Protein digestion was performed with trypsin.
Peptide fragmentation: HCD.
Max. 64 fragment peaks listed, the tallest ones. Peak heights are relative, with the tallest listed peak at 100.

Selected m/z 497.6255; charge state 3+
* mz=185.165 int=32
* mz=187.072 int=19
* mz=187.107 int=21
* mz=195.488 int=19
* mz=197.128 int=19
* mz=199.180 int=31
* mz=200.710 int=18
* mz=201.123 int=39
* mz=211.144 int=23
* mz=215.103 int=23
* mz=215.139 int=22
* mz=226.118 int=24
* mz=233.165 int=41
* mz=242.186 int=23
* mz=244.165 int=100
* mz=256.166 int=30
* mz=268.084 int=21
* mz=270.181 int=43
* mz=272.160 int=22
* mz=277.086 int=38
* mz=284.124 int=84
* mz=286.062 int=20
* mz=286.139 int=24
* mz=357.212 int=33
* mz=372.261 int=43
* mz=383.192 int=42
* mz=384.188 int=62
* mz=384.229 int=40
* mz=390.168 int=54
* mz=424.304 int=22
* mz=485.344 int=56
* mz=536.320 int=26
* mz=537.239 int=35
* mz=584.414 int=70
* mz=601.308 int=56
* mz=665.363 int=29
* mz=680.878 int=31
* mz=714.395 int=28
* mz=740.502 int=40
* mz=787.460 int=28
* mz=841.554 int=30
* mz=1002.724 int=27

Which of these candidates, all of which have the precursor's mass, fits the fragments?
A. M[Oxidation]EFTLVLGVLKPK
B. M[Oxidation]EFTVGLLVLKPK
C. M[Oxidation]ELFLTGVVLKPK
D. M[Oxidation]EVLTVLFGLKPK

C; M[Oxidation]ELFLTGVVLKPK. The b and y ions that match come to 5 for A, 5 for B, 9 for C and 4 for D.

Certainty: 0.99
Annotated peaks: 244.17 [y2] | 584.41 [y5] | 485.34 [y4] | 390.17 [b3] | 372.26 [y3] | 740.50 [y7] | 277.09 [b2] | 537.24 [b4] | 357.21 [int(TGVV)] | 841.55 [y8] | 256.17 [int(GVV)] | 272.16 [int(LTG)]
Further peaks fit a co-eluting peptide: ERFPALNEFTIR [z=3] - 536.32 [y4] | 601.31 [b5] | 665.36 [y5] | 714.40 [b6]